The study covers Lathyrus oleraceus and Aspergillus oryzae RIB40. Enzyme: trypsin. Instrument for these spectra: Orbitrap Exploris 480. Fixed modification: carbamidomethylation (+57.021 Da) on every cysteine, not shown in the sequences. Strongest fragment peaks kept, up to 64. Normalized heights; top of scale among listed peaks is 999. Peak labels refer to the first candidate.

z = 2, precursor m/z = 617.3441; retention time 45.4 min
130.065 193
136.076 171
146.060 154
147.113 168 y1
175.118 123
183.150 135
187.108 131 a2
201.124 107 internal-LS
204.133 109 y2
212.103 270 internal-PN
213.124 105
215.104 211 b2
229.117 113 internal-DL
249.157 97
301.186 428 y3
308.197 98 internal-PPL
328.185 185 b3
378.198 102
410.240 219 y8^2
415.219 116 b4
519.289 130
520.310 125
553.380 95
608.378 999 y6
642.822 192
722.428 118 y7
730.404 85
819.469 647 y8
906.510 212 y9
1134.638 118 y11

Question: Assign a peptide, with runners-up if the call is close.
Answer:
#1 VDLSPNPPLPGK (confidence 99%)

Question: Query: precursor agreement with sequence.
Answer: Compared with the calculated m/z (617.3455), the error amounts to -2.3 ppm.

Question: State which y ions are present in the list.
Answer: y1, y2, y3, y6, y7, y8, y9 and y11.

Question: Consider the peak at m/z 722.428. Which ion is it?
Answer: The ion y7 gives the peak at m/z 722.428; it corresponds to the last 7 residues (NPPLPGK), charge 1+.